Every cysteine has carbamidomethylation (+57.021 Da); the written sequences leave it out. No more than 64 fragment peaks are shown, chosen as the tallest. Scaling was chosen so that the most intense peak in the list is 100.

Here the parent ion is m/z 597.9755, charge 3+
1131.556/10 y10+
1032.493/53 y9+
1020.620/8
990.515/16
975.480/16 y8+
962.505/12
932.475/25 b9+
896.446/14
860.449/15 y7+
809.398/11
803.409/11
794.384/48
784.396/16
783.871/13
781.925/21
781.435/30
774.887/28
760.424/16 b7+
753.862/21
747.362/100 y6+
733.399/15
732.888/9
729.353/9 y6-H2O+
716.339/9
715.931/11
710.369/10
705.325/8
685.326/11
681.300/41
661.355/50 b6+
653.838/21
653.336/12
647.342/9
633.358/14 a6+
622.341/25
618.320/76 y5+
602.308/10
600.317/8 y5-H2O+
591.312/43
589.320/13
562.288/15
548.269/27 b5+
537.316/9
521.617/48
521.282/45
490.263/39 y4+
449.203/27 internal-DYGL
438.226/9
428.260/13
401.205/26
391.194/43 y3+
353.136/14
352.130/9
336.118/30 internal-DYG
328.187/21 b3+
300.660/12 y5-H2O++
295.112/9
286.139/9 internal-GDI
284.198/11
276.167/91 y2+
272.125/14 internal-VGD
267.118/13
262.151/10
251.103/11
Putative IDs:
  LVDYGLVGDIEQVDTR (secure)
Modified residues: none | Chemical formula: C78H126N20O28 | Error: -0.2 ppm | Cleavages seen: 11 of 15 | Measured neutral mass: 1790.905 Da

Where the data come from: The sample under study is from Myxococcus xanthus DK 1622. Experimental condition: strain: DK1622 background; material: cells. Enzyme: trypsin. Peptides were fragmented with HCD and the spectra were recorded on Orbitrap Exploris 480.